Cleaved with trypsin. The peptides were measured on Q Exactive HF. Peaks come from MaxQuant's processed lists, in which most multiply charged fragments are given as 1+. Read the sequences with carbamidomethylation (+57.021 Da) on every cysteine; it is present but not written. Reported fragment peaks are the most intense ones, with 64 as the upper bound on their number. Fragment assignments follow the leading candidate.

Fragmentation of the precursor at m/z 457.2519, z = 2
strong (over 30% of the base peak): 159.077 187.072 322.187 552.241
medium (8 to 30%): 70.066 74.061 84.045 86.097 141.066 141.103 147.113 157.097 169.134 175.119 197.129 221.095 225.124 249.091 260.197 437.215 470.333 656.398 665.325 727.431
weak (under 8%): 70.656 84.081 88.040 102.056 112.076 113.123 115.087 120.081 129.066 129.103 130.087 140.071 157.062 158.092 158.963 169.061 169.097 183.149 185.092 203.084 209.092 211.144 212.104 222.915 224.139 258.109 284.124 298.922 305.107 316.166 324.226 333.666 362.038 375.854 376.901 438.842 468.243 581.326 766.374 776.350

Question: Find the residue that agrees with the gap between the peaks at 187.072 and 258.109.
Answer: Delta = 71.037; match: alanine (A) (residue mass 71.037).

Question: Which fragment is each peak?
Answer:
y1 147.113
y2 260.197
y4 470.333
y6 656.398
y7 727.431
b2 187.072
b3 258.109
y1-H2O 129.103
y1-NH3 130.087
b2-H2O 169.061
a1 88.040
a2 159.077
int GEP 284.124
int PLL 324.226
imm(P) 70.066
imm(E-H2O) 84.045
imm(K-NH3) 84.081
imm(L/I) 86.097
imm(E) 102.056

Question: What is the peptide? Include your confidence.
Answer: DAAGEPLLK
Conf.: confident

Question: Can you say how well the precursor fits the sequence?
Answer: Taking 457.2531 as the calculated m/z, the error equals -2.6 ppm.